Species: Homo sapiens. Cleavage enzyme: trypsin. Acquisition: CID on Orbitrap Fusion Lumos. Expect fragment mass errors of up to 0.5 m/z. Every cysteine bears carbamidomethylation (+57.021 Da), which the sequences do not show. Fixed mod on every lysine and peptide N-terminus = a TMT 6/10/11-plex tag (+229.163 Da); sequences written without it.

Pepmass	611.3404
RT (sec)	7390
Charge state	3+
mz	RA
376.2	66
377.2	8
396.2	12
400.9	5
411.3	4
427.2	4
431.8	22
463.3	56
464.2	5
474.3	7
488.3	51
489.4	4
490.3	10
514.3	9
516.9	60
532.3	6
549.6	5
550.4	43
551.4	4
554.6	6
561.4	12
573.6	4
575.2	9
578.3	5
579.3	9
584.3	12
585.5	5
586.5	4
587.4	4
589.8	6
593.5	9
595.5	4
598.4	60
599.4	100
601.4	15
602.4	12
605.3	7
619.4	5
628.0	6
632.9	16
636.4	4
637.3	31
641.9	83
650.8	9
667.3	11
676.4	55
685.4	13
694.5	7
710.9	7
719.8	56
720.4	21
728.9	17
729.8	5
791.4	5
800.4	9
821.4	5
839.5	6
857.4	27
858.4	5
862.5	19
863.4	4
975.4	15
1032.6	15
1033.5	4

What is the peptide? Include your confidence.
FLPGM(ox)AIGYSSSK, confident

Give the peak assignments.
376.2,y1
463.3,y2
550.4,y3
637.3,y4
800.4,y5
857.4,y6
490.3,b2
791.4,b5
396.2,b5++
862.5,b6
431.8,b6++
975.4,b7
488.3,b7++
1032.6,b8
516.9,b8++
598.4,b9++
641.9,b10++
685.4,b11++
532.3,y3-H2O
619.4,y4-H2O
839.5,y6-H2O
632.9,b10-H2O++
676.4,b11-H2O++
719.8,b12-H2O++
728.9,b12++ or y12++
464.2,y2 13C
551.4,y3 13C
858.4,y6 13C
863.4,b6 13C
1033.5,b8 13C